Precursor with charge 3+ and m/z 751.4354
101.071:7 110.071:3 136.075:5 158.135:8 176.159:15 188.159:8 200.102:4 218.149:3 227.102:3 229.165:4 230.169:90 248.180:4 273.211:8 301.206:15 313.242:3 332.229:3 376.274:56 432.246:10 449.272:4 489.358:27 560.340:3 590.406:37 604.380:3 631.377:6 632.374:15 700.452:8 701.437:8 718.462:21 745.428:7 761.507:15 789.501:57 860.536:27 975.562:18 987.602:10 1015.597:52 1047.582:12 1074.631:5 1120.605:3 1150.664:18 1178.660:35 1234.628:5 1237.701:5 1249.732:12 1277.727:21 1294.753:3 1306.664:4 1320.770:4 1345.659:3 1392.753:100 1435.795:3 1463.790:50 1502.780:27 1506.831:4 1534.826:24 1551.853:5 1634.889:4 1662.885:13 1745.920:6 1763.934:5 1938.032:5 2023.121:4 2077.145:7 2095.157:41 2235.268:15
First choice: [TMT6plex]-AMK[TMT6plex]PEYVDAAQTLK[TMT6plex], probability 99%
PTMs: a TMT 6/10/11-plex tag on the N-terminus, a TMT 6/10/11-plex tag on K3 and a TMT 6/10/11-plex tag on K14
Theoretical neutral mass: 2251.2855 Da
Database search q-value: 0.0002
Precursor neutral mass: 2251.284 Da
Residues the ladder does not order: P4-E5
Fragment assignments:
| m/z | ion |
|---|---|
| 101.071 | immonium Q |
| 136.075 | immonium Y |
| 200.102 | AQ internal |
| 227.102 | PE internal |
| 230.169 | cleaved tag |
| 273.211 | a1 |
| 301.206 | b1 |
| 376.274 | y1 |
| 432.246 | b2 |
| 489.358 | y2 |
| 590.406 | y3 |
| 700.452 | y4-H2O |
| 701.437 | y4-NH3 |
| 718.462 | y4 |
| 745.428 | p-H2O^3 |
| 761.507 | a3 |
| 789.501 | b3 |
| 860.536 | y6 |
| 975.562 | y7 |
| 987.602 | a5 |
| 1015.597 | b5 |
| 1074.631 | y8 |
| 1150.664 | a6 |
| 1178.660 | b6 |
| 1237.701 | y9 |
| 1249.732 | a7 |
| 1277.727 | b7 |
| 1392.753 | b8 |
| 1435.795 | a9 |
| 1463.790 | b9 |
| 1506.831 | a10 |
| 1534.826 | b10 |
| 1634.889 | a11 |
| 1662.885 | b11 |
| 1745.920 | b12-H2O |
| 1763.934 | b12 |

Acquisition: Organism: Nematostella vectensis. Recorded for this sample: material: decellularized mesoglea (extracellular matrix). The proteins were cleaved with trypsin. Instrument of acquisition: Q Exactive.